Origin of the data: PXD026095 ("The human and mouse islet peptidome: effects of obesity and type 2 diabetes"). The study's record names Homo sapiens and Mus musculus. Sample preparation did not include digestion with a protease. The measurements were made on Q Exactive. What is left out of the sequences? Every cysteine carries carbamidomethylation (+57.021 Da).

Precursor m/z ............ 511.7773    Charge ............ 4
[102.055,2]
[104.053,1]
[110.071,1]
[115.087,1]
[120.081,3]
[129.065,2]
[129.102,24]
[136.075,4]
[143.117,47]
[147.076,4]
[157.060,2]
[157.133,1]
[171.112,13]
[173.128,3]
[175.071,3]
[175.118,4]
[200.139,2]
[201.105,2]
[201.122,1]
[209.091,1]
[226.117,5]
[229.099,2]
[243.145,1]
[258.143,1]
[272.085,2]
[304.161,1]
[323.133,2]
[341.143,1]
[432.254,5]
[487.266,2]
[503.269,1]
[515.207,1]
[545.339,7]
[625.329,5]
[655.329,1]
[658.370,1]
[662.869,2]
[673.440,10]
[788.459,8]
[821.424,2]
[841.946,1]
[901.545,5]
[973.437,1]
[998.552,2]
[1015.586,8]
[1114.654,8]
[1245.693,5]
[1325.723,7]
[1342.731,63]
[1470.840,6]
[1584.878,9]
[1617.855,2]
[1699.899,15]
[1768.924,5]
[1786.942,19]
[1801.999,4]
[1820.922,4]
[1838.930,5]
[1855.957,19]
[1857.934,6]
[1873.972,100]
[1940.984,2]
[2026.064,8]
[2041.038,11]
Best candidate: GLSSDNKPMVNLDKLKER - high
Elemental formula: C86H150N26O29S
Precursor error: +0.9 ppm
Explained intensity: 65%
Bond coverage: 14 of 17
From protein: SAP domain-containing ribonucleoprotein (SARNP, P82979)
Taxon: Homo sapiens
Precursor neutral mass: 2043.080 Da
Interpreted peaks:
mz,ion
102.055,Imm-E
104.053,Imm-M
143.117,a2
147.076,internal SS-CO
157.060,internal SS-H2O
171.112,b2
173.128,internal LS-CO
175.071,internal SS
175.118,y1
201.105,internal PM-CO
201.122,internal LS
229.099,internal PM
243.145,internal NK
258.143,b3
304.161,y2
432.254,y3
545.339,y4
625.329,y16^3
662.869,y11-H2O^2
788.459,y6
841.946,y14-NH3^2
901.545,y7
998.552,y8-NH3
1015.586,y8
1114.654,y9
1245.693,y10
1325.723,y11-NH3
1470.840,y12
1584.878,y13
1699.899,y14
1768.924,y15-H2O
1786.942,y15
1855.957,y16-H2O
1873.972,y16